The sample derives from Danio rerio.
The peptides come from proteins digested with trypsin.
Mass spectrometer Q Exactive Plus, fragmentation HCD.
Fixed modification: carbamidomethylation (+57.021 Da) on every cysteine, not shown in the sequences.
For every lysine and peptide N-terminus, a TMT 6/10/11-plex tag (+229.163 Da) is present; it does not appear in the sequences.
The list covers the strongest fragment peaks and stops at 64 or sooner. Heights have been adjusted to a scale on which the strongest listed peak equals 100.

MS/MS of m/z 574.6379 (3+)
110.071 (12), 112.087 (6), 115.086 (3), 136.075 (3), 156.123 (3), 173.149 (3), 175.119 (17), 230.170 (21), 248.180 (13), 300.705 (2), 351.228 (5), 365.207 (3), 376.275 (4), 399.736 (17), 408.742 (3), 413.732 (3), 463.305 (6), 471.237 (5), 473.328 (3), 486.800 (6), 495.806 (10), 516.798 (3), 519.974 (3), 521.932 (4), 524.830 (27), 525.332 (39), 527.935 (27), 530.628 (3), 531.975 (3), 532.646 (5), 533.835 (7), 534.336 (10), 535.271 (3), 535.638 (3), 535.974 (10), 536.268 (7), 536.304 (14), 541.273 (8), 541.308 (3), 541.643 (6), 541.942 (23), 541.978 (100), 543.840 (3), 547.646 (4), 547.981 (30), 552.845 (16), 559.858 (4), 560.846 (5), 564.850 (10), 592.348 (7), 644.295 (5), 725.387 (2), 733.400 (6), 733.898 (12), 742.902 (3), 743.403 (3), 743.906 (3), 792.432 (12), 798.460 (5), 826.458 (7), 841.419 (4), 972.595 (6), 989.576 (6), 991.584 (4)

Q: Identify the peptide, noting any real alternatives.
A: TLRES(+79.97)PHESK - 95%

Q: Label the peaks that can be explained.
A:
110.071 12 immonium H
112.087 6 immonium R-NH3
115.086 3 none
136.075 3 none
156.123 3 none
173.149 3 none
175.119 17 none
230.170 21 whole tag
248.180 13 none
300.705 2 b3^2+
351.228 5 none
365.207 3 y4^2+
376.275 4 y1
399.736 17 b5-H3PO4^2+
408.742 3 none
413.732 3 y5^2+
463.305 6 y2
471.237 5 none
473.328 3 none
486.800 6 none
495.806 10 none
516.798 3 none
519.974 3 none
521.932 4 none
524.830 27 none
525.332 39 none
527.935 27 none
530.628 3 none
531.975 3 none
532.646 5 none
533.835 7 none
534.336 10 none
535.271 3 none
535.638 3 none
535.974 10 none
536.268 7 none
536.304 14 none
541.273 8 none
541.308 3 none
541.643 6 none
541.942 23 none
541.978 100 parent-H3PO4^3+
543.840 3 none
547.646 4 none
547.981 30 none
552.845 16 none
559.858 4 none
560.846 5 none
564.850 10 none
592.348 7 y3
644.295 5 none
725.387 2 none
733.400 6 none
733.898 12 none
742.902 3 none
743.403 3 none
743.906 3 none
792.432 12 none
798.460 5 b5-H3PO4
826.458 7 y5
841.419 4 none
972.595 6 none
989.576 6 none
991.584 4 none

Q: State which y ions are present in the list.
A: y1, y2, y3, y4 and y5.

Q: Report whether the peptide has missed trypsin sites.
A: 1: after R3.